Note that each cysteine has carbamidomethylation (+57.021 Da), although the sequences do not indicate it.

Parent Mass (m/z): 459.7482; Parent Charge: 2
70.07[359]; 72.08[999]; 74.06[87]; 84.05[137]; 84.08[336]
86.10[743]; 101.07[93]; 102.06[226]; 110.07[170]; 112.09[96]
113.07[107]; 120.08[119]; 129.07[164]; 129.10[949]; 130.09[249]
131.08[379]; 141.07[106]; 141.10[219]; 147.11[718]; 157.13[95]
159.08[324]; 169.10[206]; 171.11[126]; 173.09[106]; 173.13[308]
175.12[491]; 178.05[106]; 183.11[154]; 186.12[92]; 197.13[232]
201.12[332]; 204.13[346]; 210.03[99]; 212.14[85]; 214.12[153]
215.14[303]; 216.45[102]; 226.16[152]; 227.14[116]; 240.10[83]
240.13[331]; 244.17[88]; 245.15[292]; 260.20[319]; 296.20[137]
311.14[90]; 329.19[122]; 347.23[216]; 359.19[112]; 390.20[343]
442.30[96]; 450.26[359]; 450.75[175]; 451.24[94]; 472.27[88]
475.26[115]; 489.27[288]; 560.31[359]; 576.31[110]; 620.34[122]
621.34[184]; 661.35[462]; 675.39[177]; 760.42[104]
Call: GTVTAVGEGK
Confidence: 0.99
Also possible: -
Calculated monoisotopic mass: 917.4818 Da; Share of listed intensity explained: 45%; Bond coverage: 7 of 9; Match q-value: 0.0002; Protein match: 20 kDa chaperonin, chloroplastic (CPN, D7G2W2); Location: 121-130; Species: Ectocarpus siliculosus; Neutral mass: 917.482 Da
Peak labels: y1 147.11; y2 204.13; y4 390.20; y5 489.27; y6 560.31; y7 661.35; y8 760.42; b2 159.08; y1-H2O 129.10; y1-NH3 130.09; y2-H2O 186.12; b2-H2O 141.07; b3-H2O 240.13; a2 131.08; imm V 72.08; imm T 74.06; imm E-H2O 84.05; imm K-NH3 84.08; imm E 102.06

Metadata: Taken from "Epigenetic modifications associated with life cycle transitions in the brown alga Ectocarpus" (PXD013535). The sample was obtained from Ectocarpus siliculosus. The sample: strain: Ec32; material: histones from isolated nuclei; extract: acid-extracted histones, SDS-PAGE gel band, protease digest. Digestion protease: trypsin. MS/MS on Q Exactive HF-X, fragmentation by HCD.